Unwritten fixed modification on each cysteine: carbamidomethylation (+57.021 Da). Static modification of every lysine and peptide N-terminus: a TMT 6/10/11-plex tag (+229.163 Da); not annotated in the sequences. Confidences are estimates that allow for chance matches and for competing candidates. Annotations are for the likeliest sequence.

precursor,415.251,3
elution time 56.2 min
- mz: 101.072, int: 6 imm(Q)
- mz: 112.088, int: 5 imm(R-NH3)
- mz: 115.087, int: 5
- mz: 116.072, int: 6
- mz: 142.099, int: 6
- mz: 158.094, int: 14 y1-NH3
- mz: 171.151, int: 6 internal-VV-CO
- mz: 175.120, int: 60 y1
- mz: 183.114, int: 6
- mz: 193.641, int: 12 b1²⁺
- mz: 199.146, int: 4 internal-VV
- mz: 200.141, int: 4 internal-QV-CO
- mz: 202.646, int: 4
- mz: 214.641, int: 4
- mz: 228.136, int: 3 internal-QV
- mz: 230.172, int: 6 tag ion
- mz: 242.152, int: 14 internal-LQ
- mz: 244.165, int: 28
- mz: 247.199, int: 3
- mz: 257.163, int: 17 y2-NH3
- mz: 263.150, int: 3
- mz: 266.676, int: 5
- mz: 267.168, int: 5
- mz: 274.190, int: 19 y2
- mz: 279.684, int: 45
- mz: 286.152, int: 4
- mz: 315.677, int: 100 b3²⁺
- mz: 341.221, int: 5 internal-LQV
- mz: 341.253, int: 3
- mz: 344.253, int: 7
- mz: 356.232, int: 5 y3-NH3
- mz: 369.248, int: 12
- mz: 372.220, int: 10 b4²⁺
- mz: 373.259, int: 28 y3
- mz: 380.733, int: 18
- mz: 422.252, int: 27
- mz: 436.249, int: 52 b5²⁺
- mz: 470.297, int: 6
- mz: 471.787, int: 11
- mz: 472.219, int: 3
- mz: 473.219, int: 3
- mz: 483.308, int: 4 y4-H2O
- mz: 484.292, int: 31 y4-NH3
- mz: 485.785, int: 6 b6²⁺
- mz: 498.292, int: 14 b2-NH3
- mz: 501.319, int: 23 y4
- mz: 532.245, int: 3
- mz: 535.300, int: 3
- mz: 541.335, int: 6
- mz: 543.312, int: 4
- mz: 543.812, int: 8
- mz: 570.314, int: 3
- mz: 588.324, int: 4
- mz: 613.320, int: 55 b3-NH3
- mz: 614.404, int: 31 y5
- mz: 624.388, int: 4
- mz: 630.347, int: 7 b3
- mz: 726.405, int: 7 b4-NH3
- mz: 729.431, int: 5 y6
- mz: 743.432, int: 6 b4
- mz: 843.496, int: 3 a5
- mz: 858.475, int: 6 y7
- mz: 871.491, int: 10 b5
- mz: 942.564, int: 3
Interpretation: REDLQVVR
Conf.: 0.99
Alternative assignments: none in contention
Mods: only the fixed ones | Theoretical neutral mass: 1242.7247 Da | Matched intensity: 70% | Bonds covered: 7 of 7 | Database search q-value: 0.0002 | Taxon: Desulfitobacterium hafniense | Measured neutral mass: 1242.731 Da

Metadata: Taxonomy: Desulfitobacterium hafniense DCB-2. Digestion enzyme: trypsin. Instrument and fragmentation method: Orbitrap Fusion Lumos, HCD.